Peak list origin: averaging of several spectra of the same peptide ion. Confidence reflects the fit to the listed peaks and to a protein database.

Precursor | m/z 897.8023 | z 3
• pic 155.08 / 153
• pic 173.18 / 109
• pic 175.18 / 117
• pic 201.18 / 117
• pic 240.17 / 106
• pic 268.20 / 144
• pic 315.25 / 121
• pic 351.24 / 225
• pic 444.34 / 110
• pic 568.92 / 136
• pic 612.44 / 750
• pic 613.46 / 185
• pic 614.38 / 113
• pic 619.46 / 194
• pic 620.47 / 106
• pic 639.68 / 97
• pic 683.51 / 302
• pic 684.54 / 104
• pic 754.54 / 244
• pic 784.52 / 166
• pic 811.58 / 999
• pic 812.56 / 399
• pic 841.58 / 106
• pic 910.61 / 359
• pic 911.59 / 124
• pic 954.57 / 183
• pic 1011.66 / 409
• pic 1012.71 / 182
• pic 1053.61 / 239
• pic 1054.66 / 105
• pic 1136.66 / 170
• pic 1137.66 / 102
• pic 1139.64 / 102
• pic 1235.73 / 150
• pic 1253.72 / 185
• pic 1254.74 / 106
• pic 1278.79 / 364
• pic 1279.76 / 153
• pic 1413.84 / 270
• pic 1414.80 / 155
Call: FAEEHGIGLVTVC[+57.0215]PGLTVGAAPAPTAR (very strong)
Modified residues: carbamidomethylation on C13
Backbone bonds with an ion: 11 of 26
Stretches of unproven order: F1-V10, T11-V12, P14-L16, P22-A23, P24-A26
Fragment matches:
• pic 155.08 / 153 <?>
• pic 173.18 / 109 <?>
• pic 175.18 / 117 <y1>
• pic 201.18 / 117 <b2-H2O>
• pic 240.17 / 106 <?>
• pic 268.20 / 144 <?>
• pic 315.25 / 121 <?>
• pic 351.24 / 225 <?>
• pic 444.34 / 110 <y4>
• pic 568.92 / 136 <?>
• pic 612.44 / 750 <y6>
• pic 613.46 / 185 <y6 M+1>
• pic 614.38 / 113 <?>
• pic 619.46 / 194 <?>
• pic 620.47 / 106 <?>
• pic 639.68 / 97 <?>
• pic 683.51 / 302 <y7>
• pic 684.54 / 104 <y7 M+1>
• pic 754.54 / 244 <y8>
• pic 784.52 / 166 <b7 or b15(2+)>
• pic 811.58 / 999 <y9>
• pic 812.56 / 399 <y9 M+1>
• pic 841.58 / 106 <?>
• pic 910.61 / 359 <y10>
• pic 911.59 / 124 <y10 M+1>
• pic 954.57 / 183 <b9 or y20(2+)>
• pic 1011.66 / 409 <y11>
• pic 1012.71 / 182 <y11 M+1>
• pic 1053.61 / 239 <b10>
• pic 1054.66 / 105 <b10 M+1>
• pic 1136.66 / 170 <b11-H2O>
• pic 1137.66 / 102 <b11-H2O M+1>
• pic 1139.64 / 102 <?>
• pic 1235.73 / 150 <b12-H2O>
• pic 1253.72 / 185 <b12>
• pic 1254.74 / 106 <b12 M+1>
• pic 1278.79 / 364 <y14>
• pic 1279.76 / 153 <y14 M+1>
• pic 1413.84 / 270 <b13>
• pic 1414.80 / 155 <b13 M+1>

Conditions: The sample under study is from Zea mays. Fragmentation mode: HCD. Low-resolution MS/MS; allow 0.5 m/z on fragment masses.